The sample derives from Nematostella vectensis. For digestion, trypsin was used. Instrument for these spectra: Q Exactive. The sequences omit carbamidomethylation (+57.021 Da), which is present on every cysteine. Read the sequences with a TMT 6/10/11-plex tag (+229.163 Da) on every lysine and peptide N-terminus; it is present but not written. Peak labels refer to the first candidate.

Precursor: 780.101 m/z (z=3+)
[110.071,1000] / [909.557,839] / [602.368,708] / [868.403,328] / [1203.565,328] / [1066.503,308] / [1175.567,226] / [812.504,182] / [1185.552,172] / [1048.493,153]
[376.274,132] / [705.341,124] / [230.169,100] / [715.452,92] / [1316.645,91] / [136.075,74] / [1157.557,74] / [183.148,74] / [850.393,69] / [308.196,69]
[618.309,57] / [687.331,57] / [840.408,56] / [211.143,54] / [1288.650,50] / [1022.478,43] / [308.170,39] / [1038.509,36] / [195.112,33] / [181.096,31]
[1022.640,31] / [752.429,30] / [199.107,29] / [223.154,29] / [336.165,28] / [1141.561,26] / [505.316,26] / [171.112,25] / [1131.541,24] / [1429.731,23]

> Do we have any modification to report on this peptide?
None to report.

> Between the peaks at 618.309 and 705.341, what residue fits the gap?
The gap amounts to 87.032; the matching residue is serine (S) at residue mass 87.032.

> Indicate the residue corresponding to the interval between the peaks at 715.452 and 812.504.
Taking the difference yields 97.052, in agreement with proline (P), residue mass 97.053.

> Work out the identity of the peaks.
110.07 immonium H; 136.08 immonium Y; 171.11 int. PT-CO; 181.10 int. PT-H2O; 183.15 int. IP-CO; 195.11 int. PP; 199.11 int. PT; 211.14 int. IP; 230.17 tag ion; 308.20 int. IPP; 336.17 int. PTH; 376.27 y1; 505.32 y2; 602.37 y3; 618.31 b3; 687.33 b4-H2O; 705.34 b4; 715.45 y4; 812.50 y5; 840.41 a5; 850.39 b5-H2O; 868.40 b5; 909.56 y6; 1022.64 y7; 1038.51 a7; 1048.49 b7-H2O; 1066.50 b7; 1175.57 a8; 1185.55 b8-H2O; 1203.57 b8; 1288.65 a9; 1316.65 b9; 1429.73 b10

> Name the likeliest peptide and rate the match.
MQESYPTHIIPPLPEK
Reliability: firm
Other possibilities: n/a